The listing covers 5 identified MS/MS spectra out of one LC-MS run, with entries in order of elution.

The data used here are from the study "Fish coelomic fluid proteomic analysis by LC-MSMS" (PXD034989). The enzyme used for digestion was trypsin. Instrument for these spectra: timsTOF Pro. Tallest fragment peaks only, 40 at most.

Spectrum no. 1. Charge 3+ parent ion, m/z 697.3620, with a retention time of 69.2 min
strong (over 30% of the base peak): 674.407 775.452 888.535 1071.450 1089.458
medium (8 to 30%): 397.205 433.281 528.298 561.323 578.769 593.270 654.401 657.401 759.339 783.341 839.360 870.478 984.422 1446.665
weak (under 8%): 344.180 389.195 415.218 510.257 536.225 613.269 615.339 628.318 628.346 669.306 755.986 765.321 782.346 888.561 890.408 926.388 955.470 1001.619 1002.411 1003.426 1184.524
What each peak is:
561.323: y5
674.407: y6 +L
775.452: y7 +T
888.535: y8 +L
1001.619: y9 +I
759.339: b8
1089.458: b11 +QDS
1071.450: b11-H2O
536.225: b11-H2O 2+
1184.524: b12-H2O
344.180: internal TLE
415.218: internal TLEA
Candidate peptides:
1. YGGGVHSTQDSILTLEALTK - 0.90
Theoretical neutral mass: 2089.0691 Da; Explained intensity: 63%; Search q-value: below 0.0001; Measured neutral mass: 2089.064 Da

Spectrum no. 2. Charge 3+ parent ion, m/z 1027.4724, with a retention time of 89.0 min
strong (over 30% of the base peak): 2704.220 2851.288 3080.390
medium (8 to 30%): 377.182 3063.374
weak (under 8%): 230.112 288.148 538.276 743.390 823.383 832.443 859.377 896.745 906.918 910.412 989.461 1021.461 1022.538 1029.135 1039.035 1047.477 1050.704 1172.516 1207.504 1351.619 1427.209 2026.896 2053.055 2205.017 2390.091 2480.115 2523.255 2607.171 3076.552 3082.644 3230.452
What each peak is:
743.390: y7
2205.017: y18
2607.171: y21 +ESW
2851.288: y23 +FP
230.112: b2 +TQ
377.182: b3 +F
989.461: b8
2704.220: b22
1021.461: prec-H2O 3+
3080.390: prec
Candidate peptides:
1. TQFPESWLWEEIDLC[Carbamidomethyl]DKC[Carbamidomethyl]PTPATEK - 0.90
Theoretical neutral mass: 3079.3943 Da; Explained intensity: 82%; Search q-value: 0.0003; Measured neutral mass: 3079.395 Da

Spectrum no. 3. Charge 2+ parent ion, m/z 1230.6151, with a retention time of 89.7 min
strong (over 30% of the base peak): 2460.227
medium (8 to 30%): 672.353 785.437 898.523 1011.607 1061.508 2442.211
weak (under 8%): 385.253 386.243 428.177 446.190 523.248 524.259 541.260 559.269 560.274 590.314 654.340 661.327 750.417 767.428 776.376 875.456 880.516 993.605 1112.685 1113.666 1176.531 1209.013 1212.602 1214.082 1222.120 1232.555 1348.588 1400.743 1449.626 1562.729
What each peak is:
590.314: y5
776.376: y7 +GE
1061.508: y10 +PTS
1176.531: y11 +D
1348.588: y13 +DG
1449.626: y14 +T
1562.729: y15 +L
446.190: b5
559.269: b6 +I
672.353: b7 +L
785.437: b8 +I
898.523: b9 +L
1011.607: b10 +L
428.177: b5-H2O
541.260: b6-H2O
654.340: b7-H2O
767.428: b8-H2O
880.516: b9-H2O
993.605: b10-H2O
1222.120: prec-NH3 2+
2460.227: prec
Candidate peptides:
1. EGTASILILLTDGDPTSGETNIDK - 0.90
Theoretical neutral mass: 2459.2279 Da; Explained intensity: 81%; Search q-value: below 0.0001; Measured neutral mass: 2459.216 Da

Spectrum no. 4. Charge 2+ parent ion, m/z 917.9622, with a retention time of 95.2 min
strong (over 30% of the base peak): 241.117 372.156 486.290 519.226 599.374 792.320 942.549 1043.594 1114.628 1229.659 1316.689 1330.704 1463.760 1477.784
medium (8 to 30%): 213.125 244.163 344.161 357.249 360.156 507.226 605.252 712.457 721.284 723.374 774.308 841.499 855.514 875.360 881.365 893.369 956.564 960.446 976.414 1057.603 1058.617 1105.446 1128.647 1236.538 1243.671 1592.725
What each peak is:
244.163: y2 +PK
357.249: y3 +L
486.290: y4 +E
599.374: y5 +I
712.457: y6 +L
841.499: y7 +E
942.549: y8 +T
360.156: b3 +DLM
507.226: b4 +F
893.369: b8
1236.538: b11 +TEL
875.360: b8-H2O
976.414: b9-H2O
1105.446: b10-H2O
Candidate peptides:
1. DLMFSDSPTELIELPK - 0.99
Theoretical neutral mass: 1833.9070 Da; Explained intensity: 29%; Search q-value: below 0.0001; Measured neutral mass: 1833.910 Da

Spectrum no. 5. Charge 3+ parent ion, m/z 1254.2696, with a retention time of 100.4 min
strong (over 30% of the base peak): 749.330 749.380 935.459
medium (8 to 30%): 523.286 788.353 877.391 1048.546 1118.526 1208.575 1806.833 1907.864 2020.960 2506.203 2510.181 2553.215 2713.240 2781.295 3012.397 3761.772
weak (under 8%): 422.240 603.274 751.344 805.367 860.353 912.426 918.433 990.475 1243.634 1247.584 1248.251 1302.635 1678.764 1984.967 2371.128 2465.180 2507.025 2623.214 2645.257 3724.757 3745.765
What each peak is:
422.240: y3 +QFK
523.286: y4 +T
749.380: y6 +PE
935.459: y7 +W
1048.546: y8 +I
1208.575: y9 +C[Carbamidomethyl]
805.367: y13 2+
749.330: b6
877.391: b8 +GA
990.475: b9 +L
1118.526: b10 +Q
2553.215: b23
2713.240: b24 +C[Carbamidomethyl]
3012.397: b26 +IW
918.433: y7-NH3
860.353: b8-NH3
1806.833: b16-H2O
1907.864: b17-H2O
2020.960: b18-H2O
1248.251: prec-H2O 3+
603.274: internal PETQF
Candidate peptides:
1. M[Oxidation]SIC[Carbamidomethyl]QLGALQC[Carbamidomethyl]LGQTFTLLQDSAC[Carbamidomethyl]IWPETQFK - 0.90
Theoretical neutral mass: 3759.7769 Da; Explained intensity: 71%; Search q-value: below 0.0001; Measured neutral mass: 3759.787 Da